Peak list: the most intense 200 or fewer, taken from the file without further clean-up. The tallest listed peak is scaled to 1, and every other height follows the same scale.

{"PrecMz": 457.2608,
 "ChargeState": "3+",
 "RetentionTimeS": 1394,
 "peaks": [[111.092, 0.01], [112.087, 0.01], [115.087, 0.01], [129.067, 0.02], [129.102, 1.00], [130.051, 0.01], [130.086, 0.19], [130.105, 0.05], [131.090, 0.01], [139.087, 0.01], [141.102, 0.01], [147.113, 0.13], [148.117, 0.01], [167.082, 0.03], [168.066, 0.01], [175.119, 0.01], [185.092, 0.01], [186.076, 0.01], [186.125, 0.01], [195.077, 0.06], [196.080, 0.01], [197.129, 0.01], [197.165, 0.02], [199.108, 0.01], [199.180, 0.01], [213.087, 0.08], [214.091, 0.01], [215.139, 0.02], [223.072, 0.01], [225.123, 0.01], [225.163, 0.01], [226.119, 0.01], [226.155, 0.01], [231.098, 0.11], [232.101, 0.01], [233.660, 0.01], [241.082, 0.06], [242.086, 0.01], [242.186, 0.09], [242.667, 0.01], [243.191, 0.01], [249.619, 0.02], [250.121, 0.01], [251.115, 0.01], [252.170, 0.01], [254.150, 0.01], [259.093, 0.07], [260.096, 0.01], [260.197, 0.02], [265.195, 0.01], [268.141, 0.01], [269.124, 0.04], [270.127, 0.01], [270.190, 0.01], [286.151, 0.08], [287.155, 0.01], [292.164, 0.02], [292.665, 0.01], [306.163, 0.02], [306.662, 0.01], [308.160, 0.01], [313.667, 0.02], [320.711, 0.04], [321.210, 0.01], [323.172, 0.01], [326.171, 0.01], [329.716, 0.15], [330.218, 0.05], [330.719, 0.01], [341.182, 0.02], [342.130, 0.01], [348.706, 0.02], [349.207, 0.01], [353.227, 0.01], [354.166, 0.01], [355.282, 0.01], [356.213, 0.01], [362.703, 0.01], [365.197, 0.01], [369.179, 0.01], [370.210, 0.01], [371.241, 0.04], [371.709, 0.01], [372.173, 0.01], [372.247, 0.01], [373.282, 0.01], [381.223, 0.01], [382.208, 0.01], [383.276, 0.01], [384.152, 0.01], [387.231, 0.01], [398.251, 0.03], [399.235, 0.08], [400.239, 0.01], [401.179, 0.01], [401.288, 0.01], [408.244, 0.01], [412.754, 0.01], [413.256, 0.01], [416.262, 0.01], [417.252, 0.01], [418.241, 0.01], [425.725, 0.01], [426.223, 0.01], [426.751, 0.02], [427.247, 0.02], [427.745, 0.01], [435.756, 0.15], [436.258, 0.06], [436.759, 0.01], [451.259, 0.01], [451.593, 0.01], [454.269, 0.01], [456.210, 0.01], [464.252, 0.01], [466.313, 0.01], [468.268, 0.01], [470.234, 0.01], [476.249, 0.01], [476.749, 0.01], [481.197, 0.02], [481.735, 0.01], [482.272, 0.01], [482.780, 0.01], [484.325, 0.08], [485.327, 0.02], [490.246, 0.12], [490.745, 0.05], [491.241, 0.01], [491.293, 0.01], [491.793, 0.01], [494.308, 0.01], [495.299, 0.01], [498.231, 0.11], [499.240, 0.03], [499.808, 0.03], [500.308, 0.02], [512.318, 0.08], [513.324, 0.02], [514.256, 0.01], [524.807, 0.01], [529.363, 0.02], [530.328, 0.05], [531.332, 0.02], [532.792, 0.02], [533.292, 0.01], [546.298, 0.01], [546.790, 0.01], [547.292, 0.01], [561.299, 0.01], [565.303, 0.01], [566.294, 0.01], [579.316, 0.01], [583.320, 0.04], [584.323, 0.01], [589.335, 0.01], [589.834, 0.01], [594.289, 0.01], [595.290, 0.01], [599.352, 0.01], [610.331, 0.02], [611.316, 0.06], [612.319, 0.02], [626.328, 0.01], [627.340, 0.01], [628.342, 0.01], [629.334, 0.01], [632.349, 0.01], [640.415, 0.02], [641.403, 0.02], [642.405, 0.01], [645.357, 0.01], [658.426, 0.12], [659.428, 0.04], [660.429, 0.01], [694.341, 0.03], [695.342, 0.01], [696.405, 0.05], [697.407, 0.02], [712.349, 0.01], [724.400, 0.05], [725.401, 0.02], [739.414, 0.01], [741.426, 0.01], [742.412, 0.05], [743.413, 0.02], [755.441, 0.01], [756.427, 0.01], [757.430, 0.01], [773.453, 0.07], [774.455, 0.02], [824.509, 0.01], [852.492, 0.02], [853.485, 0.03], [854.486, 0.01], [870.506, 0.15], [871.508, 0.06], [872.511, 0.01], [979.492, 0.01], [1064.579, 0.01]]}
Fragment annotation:
112.087: R-NH3 immonium
129.102: y1-H2O
130.086: y1-NH3
130.105: y1-H2O isotope
131.090: y1-NH3 isotope
147.113: y1
148.117: y1 isotope
231.098: a2
232.101: a2 isotope
241.082: b2-H2O
242.086: b2-H2O isotope
242.186: y2-H2O
243.191: y2-H2O isotope
259.093: b2
260.096: b2 isotope
260.197: y2
265.195: y4++
320.711: y5-H2O++
321.210: y5-H2O++ isotope
329.716: y5++
330.218: y5++ isotope
330.719: y5++ 2nd isotope
341.182: internal KPD
342.130: internal PDE
354.166: b3-H2O
372.173: b3
373.282: y3
381.223: internal ERI-H2O
383.276: internal RII
387.231: y6++
399.235: internal ERI
400.239: internal ERI isotope
401.179: internal DER
426.751: y7-H2O++
427.247: y7-NH3++
427.745: y7-NH3++ isotope
435.756: y7++
436.258: y7++ isotope
436.759: y7++ 2nd isotope
451.259: parent-H2O+++
451.593: parent-H2O+++ isotope
454.269: internal LKPD
490.246: b8-H2O++
490.745: b8-H2O++ isotope
491.293: y8-NH3++
491.793: y8-NH3++ isotope
498.231: internal PDER
499.808: y8++
500.308: y8++ isotope
512.318: internal ERII
513.324: internal ERII isotope
546.790: b9-H2O++
547.292: b9-H2O++ isotope
579.316: b5-H2O
611.316: internal PDERI
612.319: internal PDERI isotope
640.415: y5-H2O
641.403: y5-NH3
642.405: y5-NH3 isotope
658.426: y5
659.428: y5 isotope
660.429: y5 2nd isotope
694.341: b6-H2O
695.342: b6-H2O isotope
712.349: b6
724.400: internal PDERII
725.401: internal PDERII isotope
755.441: y6-H2O
756.427: y6-NH3
757.430: y6-NH3 isotope
773.453: y6
774.455: y6 isotope
852.492: y7-H2O
853.485: y7-NH3
854.486: y7-NH3 isotope
870.506: y7
871.508: y7 isotope
872.511: y7 2nd isotope
979.492: b8-H2O
Peptide candidates: {"EELKPDERIIK": "very high, 99%"}
Mods: none; Error: -0.5 ppm; Bond coverage: 9 of 10; Precursor neutral mass: 1368.761 Da

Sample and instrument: Experimental condition: run type: standard. The experiment used HCD for fragmentation. The sample consists of synthetic peptides.